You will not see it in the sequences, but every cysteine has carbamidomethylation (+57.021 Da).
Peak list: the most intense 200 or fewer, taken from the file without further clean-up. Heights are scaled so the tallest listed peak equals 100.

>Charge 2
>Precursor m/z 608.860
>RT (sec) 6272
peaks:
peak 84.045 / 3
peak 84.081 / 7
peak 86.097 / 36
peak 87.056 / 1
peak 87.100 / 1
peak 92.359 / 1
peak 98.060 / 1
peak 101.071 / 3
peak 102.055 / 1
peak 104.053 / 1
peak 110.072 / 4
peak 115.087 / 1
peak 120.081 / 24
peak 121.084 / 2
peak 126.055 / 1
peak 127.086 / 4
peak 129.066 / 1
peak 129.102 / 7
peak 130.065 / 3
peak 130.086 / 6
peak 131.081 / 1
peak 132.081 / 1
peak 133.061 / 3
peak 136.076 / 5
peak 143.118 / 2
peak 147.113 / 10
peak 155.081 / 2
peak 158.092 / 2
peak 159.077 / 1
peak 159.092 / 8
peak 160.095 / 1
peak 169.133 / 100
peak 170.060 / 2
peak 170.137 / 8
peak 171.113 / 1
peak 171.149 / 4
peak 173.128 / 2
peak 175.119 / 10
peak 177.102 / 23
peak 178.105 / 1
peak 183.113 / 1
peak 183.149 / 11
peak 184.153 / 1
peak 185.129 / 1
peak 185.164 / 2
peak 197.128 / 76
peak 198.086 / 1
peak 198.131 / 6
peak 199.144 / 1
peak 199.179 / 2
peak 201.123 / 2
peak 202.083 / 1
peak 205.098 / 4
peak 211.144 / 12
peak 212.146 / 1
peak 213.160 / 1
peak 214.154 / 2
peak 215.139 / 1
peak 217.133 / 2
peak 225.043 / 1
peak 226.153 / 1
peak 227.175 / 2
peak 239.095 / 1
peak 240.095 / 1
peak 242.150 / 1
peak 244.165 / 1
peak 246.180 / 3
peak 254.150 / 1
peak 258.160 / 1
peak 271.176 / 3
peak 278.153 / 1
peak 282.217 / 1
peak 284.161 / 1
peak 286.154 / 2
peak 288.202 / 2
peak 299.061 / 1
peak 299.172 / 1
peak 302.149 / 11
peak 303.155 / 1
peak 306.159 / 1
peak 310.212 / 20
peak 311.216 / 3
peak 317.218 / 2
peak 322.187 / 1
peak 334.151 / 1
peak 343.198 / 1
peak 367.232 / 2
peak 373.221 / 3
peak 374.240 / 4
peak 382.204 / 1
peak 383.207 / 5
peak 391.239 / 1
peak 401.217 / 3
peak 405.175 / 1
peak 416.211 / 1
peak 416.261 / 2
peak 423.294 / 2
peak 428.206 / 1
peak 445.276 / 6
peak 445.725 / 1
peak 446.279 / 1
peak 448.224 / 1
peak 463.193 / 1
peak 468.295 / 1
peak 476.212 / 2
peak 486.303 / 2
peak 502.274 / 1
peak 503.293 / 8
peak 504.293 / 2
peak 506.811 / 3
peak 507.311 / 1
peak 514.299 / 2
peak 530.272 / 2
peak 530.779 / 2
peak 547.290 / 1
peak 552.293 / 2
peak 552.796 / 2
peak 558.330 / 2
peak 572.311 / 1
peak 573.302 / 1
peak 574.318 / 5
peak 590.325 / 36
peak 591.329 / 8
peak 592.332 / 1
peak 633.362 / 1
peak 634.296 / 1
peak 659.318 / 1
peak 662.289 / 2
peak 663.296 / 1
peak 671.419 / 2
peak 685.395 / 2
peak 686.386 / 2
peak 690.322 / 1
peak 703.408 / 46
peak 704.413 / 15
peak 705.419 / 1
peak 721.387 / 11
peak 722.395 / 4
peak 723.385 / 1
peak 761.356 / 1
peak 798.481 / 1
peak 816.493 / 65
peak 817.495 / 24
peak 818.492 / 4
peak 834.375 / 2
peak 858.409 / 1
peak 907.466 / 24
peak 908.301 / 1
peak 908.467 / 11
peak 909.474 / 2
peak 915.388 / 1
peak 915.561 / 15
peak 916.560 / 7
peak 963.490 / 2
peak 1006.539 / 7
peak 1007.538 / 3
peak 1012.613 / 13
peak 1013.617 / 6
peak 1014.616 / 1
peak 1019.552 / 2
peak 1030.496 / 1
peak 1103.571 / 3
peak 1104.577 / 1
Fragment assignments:
175.119: y1 +R
288.202: y2 +L
416.261: y3 +Q
503.293: y4 +S
590.325: y5 +S
703.408: y6 +L
816.493: y7 +I
915.561: y8 +V
1012.613: y9 +P
506.811: y9(2+)
205.098: b2 +GF
302.149: b3 +P
401.217: b4 +V
514.299: b5 +I
158.092: y1-NH3
271.176: y2-NH3
572.311: y5-H2O
573.302: y5-NH3
685.395: y6-H2O
686.386: y6-NH3
798.481: y7-H2O
383.207: b4-H2O
177.102: a2
373.221: a4
486.303: a5
169.133: internal-PV-CO
173.128: internal-LS-CO
183.113: internal-LS-H2O
185.164: internal-VI-CO
197.128: internal-PV
199.179: internal-IL-CO
201.123: internal-LS
213.160: internal-VI
214.154: internal-QL-CO
227.175: internal-IL
242.150: internal-QL
416.211: internal-LSSQ
423.294: internal-PVIL
84.045: immonium Q-NH3
86.097: immonium L/I
101.071: immonium Q
120.081: immonium F
87.100: immonium L/I M+1
121.084: immonium F M+1
170.137: internal-PV-CO M+1
178.105: a2 M+1
198.131: internal-PV M+1
303.155: b3 M+1
504.293: y4 M+1
507.311: y9(2+) M+1
591.329: y5 M+1
592.332: y5 M+2
704.413: y6 M+1
705.419: y6 M+2
817.495: y7 M+1
818.492: y7 M+2
916.560: y8 M+1
1013.617: y9 M+1
1014.616: y9 M+2
ID: GFPVILSSQLR
Chance of being right: 0.90
Lower-ranked matches: none close
Modified residues: none
Formula: C56H93N15O15
Another precursor seems to contribute: IPVWFEAGAVK, 2+, precursor 608.84. Ions: y1 147.113, b2 211.144, y2 246.180, b3 310.212, y3 317.218, y4 374.240, y5 445.276, y6 574.318, y7 721.387, y8 907.466, y9 1006.539

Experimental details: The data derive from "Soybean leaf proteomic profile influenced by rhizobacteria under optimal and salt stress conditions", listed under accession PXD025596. The sample comes from Glycine max. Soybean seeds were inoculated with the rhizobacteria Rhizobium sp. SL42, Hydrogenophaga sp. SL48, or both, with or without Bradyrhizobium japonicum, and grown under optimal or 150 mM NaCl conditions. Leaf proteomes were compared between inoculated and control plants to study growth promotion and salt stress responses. Sample conditions: material: leaf; setting: growth chamber, vermiculite; time: 28 days after planting. Enzyme: trypsin. Measurements were performed with Q Exactive HF as the instrument.